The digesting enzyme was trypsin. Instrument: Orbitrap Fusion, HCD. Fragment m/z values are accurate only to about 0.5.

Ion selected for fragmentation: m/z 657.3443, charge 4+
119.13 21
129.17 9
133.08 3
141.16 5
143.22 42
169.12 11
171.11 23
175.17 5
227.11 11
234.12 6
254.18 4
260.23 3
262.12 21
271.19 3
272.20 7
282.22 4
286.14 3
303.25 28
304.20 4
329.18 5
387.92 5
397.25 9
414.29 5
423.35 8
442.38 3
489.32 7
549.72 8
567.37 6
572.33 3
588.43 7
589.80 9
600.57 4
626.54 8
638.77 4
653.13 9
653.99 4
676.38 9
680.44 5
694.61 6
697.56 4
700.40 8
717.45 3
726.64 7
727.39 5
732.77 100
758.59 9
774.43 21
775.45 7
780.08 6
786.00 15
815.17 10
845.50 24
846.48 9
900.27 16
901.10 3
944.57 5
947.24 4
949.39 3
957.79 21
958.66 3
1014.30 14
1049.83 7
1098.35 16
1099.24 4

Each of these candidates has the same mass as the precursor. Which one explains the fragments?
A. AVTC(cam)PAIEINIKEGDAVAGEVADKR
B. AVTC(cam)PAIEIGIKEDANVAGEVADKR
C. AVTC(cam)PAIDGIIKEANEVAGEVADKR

Answer C: AVTC(cam)PAIDGIIKEANEVAGEVADKR.

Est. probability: 99%
Assigned peaks: 143.22 (a2+) | 171.11 (b2+) | 175.17 (y1+) | 254.18 (b3-H2O+) | 272.20 (b3+) | 303.25 (y2+) | 387.92 (y7++) | 423.35 (y8++) | 489.32 (y4+) | 588.43 (y5+) | 653.13 (precursor-H2O++++) | 717.45 (y6+) | 732.77 (y21+++) | 758.59 (y14++) | 774.43 (y7+) | 775.45 (y7+ isotope) | 786.00 (y22+++) | 815.17 (y15++) | 845.50 (y8+) | 846.48 (y8+ isotope) | 900.27 (y17++) | 944.57 (y9+) | 957.79 (y18++) | 1014.30 (y19++) | 1049.83 (y20++) | 1098.35 (y21++)